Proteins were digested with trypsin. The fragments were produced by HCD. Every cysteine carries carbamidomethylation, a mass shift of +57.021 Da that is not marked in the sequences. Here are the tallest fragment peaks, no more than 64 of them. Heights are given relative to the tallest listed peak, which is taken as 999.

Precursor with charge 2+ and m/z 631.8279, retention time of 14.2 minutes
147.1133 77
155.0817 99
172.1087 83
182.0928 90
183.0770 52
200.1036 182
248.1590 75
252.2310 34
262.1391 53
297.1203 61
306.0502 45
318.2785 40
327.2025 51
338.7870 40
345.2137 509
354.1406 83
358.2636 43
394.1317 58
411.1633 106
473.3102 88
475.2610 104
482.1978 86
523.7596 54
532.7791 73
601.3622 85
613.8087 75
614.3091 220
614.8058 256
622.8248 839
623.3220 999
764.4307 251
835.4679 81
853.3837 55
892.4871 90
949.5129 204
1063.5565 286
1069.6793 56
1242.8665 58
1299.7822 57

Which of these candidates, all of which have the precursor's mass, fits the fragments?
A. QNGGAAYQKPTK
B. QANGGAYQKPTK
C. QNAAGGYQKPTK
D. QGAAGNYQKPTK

(B)

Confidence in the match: secure, 99%
Fragment ions:
147.1133 y1
172.1087 a2
182.0928 b2-H2O
183.0770 b2-NH3
200.1036 b2
248.1590 y2
297.1203 b3-NH3
327.2025 y3-H2O
345.2137 y3
354.1406 b4-NH3
411.1633 b5-NH3
473.3102 y4
475.2610 y9^2
482.1978 b6-NH3
601.3622 y5
622.8248 parent-H2O^2
623.3220 parent-NH3^2
764.4307 y6
835.4679 y7
892.4871 y8
949.5129 y9
1063.5565 y10